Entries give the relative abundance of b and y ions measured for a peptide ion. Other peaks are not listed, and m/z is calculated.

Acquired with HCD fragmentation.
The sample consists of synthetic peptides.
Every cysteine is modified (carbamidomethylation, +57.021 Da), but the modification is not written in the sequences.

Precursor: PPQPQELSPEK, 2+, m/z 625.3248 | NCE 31
147.11=340 "y1",
195.11=70 "b2",
276.16=70 "y2",
323.17=350 "b3",
373.21=680 "y3",
460.24=250 "y4",
464.24=100 "y8²⁺",
528.27=20 "y9²⁺",
548.28=60 "b5",
573.32=130 "y5",
576.80=440 "y10²⁺",
677.33=240 "b6",
702.37=70 "y6",
790.41=190 "b7",
830.43=40 "y7",
877.44=560 "b8",
927.48=1000 "y8",
1055.54=60 "y9",
1103.54=240 "b10",
1152.59=190 "y10"

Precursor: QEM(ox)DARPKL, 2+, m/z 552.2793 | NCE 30
132.10=110 "y1",
258.11=310 "b2",
260.20=70 "y2",
292.70=110 "y5²⁺",
357.25=510 "y3",
423.73=350 "y7²⁺",
486.73=280 "b8²⁺",
488.25=140 "y8²⁺",
513.35=380 "y4",
584.39=1000 "y5",
699.41=720 "y6",
747.31=130 "b6",
846.45=680 "y7",
975.49=170 "y8"

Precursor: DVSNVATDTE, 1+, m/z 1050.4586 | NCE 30
215.10=600 "b2",
249.11=200 "y2",
302.13=140 "b3",
416.18=650 "b4",
465.18=100 "y4",
515.25=1000 "b5",
536.22=100 "y5",
586.28=250 "b6",
635.29=80 "y6",
687.33=110 "b7"

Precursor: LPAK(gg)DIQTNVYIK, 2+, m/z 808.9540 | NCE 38
147.11=1000 "y1",
211.14=430 "b2",
260.20=540 "y2",
423.26=550 "y3",
522.33=110 "y4",
524.32=140 "b4",
597.83=90 "b10²⁺",
636.37=180 "y5",
639.35=530 "b5",
737.42=250 "y6",
752.43=350 "b6",
865.48=220 "y7",
880.49=150 "b7",
978.56=230 "y8",
1093.59=350 "y9",
1095.58=120 "b9",
1194.65=100 "b10"

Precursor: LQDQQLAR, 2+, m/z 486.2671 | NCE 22
175.12=60 "y1",
242.15=480 "b2",
246.16=100 "y2",
357.18=70 "b3",
359.24=70 "y3",
429.73=230 "y7²⁺",
485.24=30 "b4",
487.30=90 "y4",
613.29=30 "b5",
615.36=110 "y5",
726.38=20 "b6",
730.38=1000 "y6",
797.42=10 "b7",
858.44=60 "y7"

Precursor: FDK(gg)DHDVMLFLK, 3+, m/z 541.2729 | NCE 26
147.11=150 "y1",
260.20=80 "y2",
263.10=210 "b2",
379.17=120 "b5²⁺",
407.27=80 "y3",
436.68=330 "b6²⁺",
486.21=140 "b7²⁺",
501.78=120 "y8²⁺",
505.24=60 "b3",
520.35=110 "y4",
551.73=60 "b8²⁺",
559.29=130 "y9²⁺",
608.28=150 "b9²⁺",
620.27=40 "b4",
651.39=210 "y5",
680.36=690 "y10²⁺",
681.81=150 "b10²⁺",
737.87=1000 "y11²⁺",
750.46=190 "y6",
865.49=190 "y7",
971.42=20 "b7",
1002.54=20 "y8",
1117.57=20 "y9",
1215.55=50 "b9",
1362.61=30 "b10"

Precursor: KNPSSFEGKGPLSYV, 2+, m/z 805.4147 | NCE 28
118.09=54 "y1",
243.15=803 "b2",
281.15=268 "y2",
340.20=36 "b3",
368.18=71 "y3",
427.23=125 "b4",
514.26=161 "b5",
578.32=250 "y5",
621.83=268 "b12²⁺",
635.34=286 "y6",
661.33=161 "b6",
665.34=429 "b13²⁺",
684.35=750 "y13²⁺",
741.37=393 "y14²⁺",
746.88=714 "b14²⁺",
763.43=125 "y7",
790.37=429 "b7",
820.46=411 "y8",
847.39=125 "b8",
949.50=214 "y9",
975.49=268 "b9",
1032.51=125 "b10",
1096.57=232 "y10",
1183.60=321 "y11",
1242.65=89 "b12",
1270.63=125 "y12",
1367.68=1000 "y13",
1481.73=54 "y14"